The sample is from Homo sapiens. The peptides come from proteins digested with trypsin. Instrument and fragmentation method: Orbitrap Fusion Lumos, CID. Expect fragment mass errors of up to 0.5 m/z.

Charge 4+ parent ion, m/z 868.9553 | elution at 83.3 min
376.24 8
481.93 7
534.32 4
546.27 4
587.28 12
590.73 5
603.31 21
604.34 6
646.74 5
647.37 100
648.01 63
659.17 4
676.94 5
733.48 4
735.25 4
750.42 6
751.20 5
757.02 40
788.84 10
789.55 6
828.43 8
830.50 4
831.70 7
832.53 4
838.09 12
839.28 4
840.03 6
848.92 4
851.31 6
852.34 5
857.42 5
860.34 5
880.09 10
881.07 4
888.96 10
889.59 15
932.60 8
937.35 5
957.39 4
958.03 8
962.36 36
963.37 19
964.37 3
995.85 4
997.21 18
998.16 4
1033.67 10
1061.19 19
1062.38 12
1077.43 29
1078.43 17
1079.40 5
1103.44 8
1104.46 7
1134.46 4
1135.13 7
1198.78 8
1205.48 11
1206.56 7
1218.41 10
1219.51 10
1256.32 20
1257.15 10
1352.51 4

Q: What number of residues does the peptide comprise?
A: Number of residues: 27.

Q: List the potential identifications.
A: (+304.21)-K(+304.21)ASGDLIPWTVSEQFQDPDFGGLSGGR
Reliability: 99%

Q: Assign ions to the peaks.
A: 376.24 = y4, 534.32 = b5^2, 546.27 = y6, 603.31 = y7, 604.34 = y7+i, 647.37 = b7^2, 676.94 = y13^2, 750.42 = y8, 788.84 = b9^2, 848.92 = y16^2, 880.09 = b11-H2O^2, 888.96 = b11^2, 932.60 = b12^2, 962.36 = y10, 963.37 = y10+i, 997.21 = b13^2, 1061.19 = b14^2, 1077.43 = y11, 1078.43 = y11+i, 1198.78 = b16^2, 1205.48 = y12, 1206.56 = y12+i, 1256.32 = b17^2, 1352.51 = y13

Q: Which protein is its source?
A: RNA cytidine acetyltransferase (NAT10, Q9H0A0), residues 599 to 625.